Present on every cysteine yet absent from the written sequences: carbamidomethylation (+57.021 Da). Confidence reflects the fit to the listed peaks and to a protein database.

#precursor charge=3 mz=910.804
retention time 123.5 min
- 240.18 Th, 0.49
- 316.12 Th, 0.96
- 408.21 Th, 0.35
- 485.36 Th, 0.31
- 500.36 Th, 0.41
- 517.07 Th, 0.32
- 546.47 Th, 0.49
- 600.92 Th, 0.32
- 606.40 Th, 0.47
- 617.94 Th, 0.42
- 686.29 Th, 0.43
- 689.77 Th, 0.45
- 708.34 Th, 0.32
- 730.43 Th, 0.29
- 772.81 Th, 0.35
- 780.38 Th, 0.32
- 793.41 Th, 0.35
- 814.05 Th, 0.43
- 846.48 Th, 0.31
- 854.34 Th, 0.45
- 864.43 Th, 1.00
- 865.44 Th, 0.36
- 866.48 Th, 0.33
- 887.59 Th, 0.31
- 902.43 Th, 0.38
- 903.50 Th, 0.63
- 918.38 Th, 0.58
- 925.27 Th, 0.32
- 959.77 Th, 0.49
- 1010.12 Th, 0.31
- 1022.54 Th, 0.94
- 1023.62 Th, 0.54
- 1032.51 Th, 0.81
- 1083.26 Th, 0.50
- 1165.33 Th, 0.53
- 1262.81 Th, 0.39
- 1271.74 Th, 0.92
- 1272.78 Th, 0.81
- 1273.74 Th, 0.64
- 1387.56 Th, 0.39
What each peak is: y3 +PLS = 316.12, y6 +PSW = 686.29, y8 +PA = 854.34, y9 +A = 925.27, y10 +P = 1022.54, y15^2 = 730.43, b5 = 500.36, b8 +PPV = 793.41, b9 +A = 864.43, b11 +PA = 1032.51, b14 +PAA = 1271.74, b20^2 = 903.50, b9+i = 865.44, y10+i = 1023.62, b14+i = 1272.78
Proposed sequence: MPEAAPPVAPAPAAPTPAAPAPAPSWPLS
ID confidence: 90%
Mods: none
Theoretical neutral mass: 2729.3887 Da
Protein match: Cellular tumor antigen p53 (TP53, P04637)
Location: 66-94
Protein's organism: Homo sapiens
Specificity: one end was not made by the enzyme

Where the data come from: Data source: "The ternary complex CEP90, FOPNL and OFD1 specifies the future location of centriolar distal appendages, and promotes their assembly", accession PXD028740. Species sampled: Homo sapiens. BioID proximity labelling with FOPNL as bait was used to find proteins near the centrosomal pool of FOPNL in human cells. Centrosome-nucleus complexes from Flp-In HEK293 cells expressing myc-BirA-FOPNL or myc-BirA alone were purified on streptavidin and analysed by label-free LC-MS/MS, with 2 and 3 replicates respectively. Recorded for this sample: strain: HEK293 Flp-In T-REx; material: centrosome-nucleus complexes; extract: streptavidin pull-down (BioID). Cleavage enzyme: trypsin. MS/MS on Orbitrap Fusion, fragmentation by CID. Expect fragment mass errors of up to 0.5 m/z.